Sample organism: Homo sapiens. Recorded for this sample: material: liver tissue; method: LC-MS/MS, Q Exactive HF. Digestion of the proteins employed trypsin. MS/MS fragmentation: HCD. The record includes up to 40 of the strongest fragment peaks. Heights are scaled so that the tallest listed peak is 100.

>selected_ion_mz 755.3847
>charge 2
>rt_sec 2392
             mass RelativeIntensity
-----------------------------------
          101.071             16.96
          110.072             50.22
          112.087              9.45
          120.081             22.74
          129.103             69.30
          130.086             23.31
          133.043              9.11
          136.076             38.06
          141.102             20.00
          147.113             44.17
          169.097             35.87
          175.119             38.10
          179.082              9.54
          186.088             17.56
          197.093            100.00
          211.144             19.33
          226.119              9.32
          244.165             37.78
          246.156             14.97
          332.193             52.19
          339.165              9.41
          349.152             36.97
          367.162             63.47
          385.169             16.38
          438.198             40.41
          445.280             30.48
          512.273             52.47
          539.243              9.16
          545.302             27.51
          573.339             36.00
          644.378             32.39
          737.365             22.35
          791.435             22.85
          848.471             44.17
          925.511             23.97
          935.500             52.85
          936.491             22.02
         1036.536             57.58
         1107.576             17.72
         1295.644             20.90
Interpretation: [Acetyl]-ATSTATSGFAGAIGQK
Reliability: 0.99
Chemical formula: C64H104N18O24 | Theoretical neutral mass: 1508.7471 Da | Share of listed intensity explained: 53%
Fragment ions: 147.11 = y1, 332.19 = y3, 445.28 = y4, 573.34 = y6, 644.38 = y7, 791.44 = y8, 848.47 = y9, 935.50 = y10, 1036.54 = y11, 1107.58 = y12, 1295.64 = y14, 129.10 = y1-H2O, 130.09 = y1-NH3, 197.09 = b2-H2O, 385.17 = b4-H2O, 186.09 = int(GQ), 101.07 = imm(Q), 120.08 = imm(F)